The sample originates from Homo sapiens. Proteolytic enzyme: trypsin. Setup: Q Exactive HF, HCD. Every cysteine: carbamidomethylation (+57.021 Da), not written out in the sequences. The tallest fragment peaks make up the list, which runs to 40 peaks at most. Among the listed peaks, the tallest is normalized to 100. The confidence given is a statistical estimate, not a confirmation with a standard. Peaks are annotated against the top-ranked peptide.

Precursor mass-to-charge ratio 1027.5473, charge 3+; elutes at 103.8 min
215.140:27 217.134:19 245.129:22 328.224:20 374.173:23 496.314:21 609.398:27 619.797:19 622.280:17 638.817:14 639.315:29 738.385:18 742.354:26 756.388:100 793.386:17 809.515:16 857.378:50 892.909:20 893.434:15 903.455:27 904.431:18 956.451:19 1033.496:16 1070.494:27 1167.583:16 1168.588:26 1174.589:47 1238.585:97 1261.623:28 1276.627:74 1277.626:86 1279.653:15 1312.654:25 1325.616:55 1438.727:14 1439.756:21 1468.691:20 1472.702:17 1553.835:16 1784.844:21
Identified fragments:
215.140: b2
328.224: b3
609.398: b6-H2O
619.797: y11²⁺
742.354: y6
793.386: y7-CH4SO
809.515: b8-H2O
857.378: y7
892.909: y16²⁺
956.451: y8
1070.494: y9
1174.589: y11-CH4SO
1238.585: y11
1261.623: y12-CH4SO
1325.616: y12
1784.844: y16
Assignment: TILLSVISLLNEPNTFSPANVDASVM[Oxidation]YR [90%]
Molecular formula: C137H222N34O44S
Precursor mass error: +9.8 ppm
Bond coverage: 9 of 27
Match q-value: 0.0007
Protein match: Ubiquitin-conjugating enzyme E2 R1 (CDC34, P49427)
Neutral mass: 3079.620 Da
Order not fixed by the main ion series: T1-I2, L4-E12, P13-F16, P18-A19, A23-R28